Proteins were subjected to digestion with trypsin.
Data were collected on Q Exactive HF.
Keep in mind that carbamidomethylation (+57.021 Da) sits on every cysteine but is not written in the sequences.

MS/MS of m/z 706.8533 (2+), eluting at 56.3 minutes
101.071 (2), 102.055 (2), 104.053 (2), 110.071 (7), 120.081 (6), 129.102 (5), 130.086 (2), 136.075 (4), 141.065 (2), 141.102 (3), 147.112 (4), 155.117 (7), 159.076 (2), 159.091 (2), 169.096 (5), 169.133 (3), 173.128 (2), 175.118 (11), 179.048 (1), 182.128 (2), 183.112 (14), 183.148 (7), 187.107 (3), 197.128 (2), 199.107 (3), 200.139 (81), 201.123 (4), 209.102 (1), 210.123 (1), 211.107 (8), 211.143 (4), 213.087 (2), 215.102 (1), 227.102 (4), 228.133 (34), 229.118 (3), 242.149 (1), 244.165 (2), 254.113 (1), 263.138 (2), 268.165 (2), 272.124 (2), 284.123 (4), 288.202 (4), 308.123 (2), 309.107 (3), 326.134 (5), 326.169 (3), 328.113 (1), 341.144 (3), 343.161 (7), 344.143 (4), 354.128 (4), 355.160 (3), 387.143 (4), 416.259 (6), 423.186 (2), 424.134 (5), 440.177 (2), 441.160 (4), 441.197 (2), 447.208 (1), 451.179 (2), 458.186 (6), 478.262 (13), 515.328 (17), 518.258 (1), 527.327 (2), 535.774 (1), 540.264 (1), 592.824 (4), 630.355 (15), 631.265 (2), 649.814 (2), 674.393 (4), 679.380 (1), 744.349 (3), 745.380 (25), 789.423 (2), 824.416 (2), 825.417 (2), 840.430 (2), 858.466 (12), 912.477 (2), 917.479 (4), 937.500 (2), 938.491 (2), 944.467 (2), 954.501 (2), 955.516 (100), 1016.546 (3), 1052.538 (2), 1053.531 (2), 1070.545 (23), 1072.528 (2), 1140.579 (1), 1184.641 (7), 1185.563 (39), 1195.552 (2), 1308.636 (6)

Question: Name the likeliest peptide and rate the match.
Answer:
* NLDDPIDDVQLR, very strong

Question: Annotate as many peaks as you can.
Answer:
101.071 immonium Q
175.118 y1
183.148 int(PI-CO)
187.107 int(DV-CO)
200.139 a2
201.123 int(LD-CO)
210.123 b2-H2O
211.107 b2-NH3
211.143 int(PI)
213.087 int(DP)
215.102 int(DV)
228.133 b2
229.118 int(LD)
242.149 int(QL)
288.202 y2
326.134 b3-NH3
326.169 int(DPI)
328.113 int(DDP)
343.161 b3
344.143 int(LDD)
416.259 y3
440.177 b4-H2O
441.160 b4-NH3
441.197 int(LDDP)
458.186 b4
478.262 y8 2+
515.328 y4
535.774 y9 2+
540.264 int(PIDDV)
630.355 y5
745.380 y6
858.466 y7
937.500 y8-H2O
938.491 y8-NH3
955.516 y8
1052.538 y9-H2O
1070.545 y9
1185.563 y10

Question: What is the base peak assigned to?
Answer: The peak at m/z 955.516 belongs to y8, i.e. the last 8 residues (PIDDVQLR), charge 1+.

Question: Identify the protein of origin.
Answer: Polyadenylate-binding protein (LOC116287372, A0A6P8H2S9, Actinia tenebrosa), residues 302 to 313.

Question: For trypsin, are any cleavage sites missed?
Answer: There are none.